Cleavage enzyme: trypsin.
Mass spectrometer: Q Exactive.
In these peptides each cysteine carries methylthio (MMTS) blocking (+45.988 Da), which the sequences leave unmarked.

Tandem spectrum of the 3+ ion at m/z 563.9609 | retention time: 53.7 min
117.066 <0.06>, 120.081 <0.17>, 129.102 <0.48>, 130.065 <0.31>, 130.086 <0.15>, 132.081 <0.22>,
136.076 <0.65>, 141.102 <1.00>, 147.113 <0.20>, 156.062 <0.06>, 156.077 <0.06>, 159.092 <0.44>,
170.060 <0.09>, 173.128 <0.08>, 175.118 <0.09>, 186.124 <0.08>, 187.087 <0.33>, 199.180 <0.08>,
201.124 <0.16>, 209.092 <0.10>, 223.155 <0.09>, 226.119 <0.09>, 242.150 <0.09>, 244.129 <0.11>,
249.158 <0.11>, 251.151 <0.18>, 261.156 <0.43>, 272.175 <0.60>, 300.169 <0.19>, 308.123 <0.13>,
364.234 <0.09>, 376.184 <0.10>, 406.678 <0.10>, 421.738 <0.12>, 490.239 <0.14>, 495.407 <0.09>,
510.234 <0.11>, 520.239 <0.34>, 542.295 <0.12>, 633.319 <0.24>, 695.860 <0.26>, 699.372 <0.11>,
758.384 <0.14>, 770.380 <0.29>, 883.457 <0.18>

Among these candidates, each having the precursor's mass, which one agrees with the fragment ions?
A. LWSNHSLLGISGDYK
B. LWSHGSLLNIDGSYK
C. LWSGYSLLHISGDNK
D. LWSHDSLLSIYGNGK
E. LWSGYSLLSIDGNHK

C: LWSGYSLLHISGDNK. Matched fragment ions of the b and y series: 3 for A, 3 for B, 10 for C, 3 for D and 6 for E.

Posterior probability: 0.99
Marked peaks:
129.10 y1-H2O
130.09 y1-NH3
136.08 imm Y
147.11 y1
159.09 imm W
173.13 internal SL-CO
201.12 internal SL
223.16 internal LH-CO
244.13 y2-NH3
251.15 internal LH
261.16 y2
272.18 a2
300.17 b2
308.12 internal SGY
364.23 internal LLH
376.18 y3
520.24 y5
542.30 y10^2+
633.32 y6
695.86 y13^2+
770.38 y7
883.46 y8